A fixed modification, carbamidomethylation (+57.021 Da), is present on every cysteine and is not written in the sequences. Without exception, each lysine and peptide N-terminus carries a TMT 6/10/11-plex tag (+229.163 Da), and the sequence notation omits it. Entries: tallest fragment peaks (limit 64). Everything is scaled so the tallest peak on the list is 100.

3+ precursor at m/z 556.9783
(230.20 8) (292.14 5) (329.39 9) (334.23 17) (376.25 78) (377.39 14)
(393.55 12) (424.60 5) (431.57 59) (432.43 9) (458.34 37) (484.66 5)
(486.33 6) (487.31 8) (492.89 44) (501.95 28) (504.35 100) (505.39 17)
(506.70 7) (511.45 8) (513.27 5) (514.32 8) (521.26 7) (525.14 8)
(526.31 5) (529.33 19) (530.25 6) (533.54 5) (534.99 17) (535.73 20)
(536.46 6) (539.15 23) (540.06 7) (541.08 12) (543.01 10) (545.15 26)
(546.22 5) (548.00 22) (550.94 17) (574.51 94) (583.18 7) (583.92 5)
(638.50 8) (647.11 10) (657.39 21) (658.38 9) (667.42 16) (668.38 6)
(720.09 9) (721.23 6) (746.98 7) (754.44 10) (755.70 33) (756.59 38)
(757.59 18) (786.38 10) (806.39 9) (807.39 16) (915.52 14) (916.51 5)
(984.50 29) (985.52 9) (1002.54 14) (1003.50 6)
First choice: VSLQEESYQK
Reliability: 99%
Lower-ranked matches: none found
Modifications: only the fixed ones
Calculated mass: 1667.9136 Da
Matched intensity: 58%
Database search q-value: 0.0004
Protein: Phosphodiesterase (Pde4b, B1AWC9)
Species: Mus musculus
Observed mass: 1667.913 Da
Fragment ions: y3(2+) at 334.23, y1 at 376.25, y1 13C at 377.39, b6(2+) at 458.34, y2-H2O at 486.33, y2-NH3 at 487.31, b7-H2O(2+) at 492.89, b7(2+) at 501.95, y2 at 504.35, y2 13C at 505.39, y6(2+) at 506.70, b3 at 529.33, b3 13C at 530.25, precursor-H2O(3+) at 550.94, b8-H2O(2+) at 574.51, b9-H2O(2+) at 638.50, b4 at 657.39, b4 13C at 658.38, y3 at 667.42, y3 13C at 668.38, y4 at 754.44, b5 at 786.38, b6 at 915.52, b6 13C at 916.51, b7-H2O at 984.50, b7-H2O 13C at 985.52, b7 at 1002.54, b7 13C at 1003.50

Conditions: Biological source: Mus musculus. Digestion was done with trypsin. Mass spectrometer: Orbitrap Fusion Lumos. Fragmentation method: CID. Expect fragment mass errors of up to 0.5 m/z.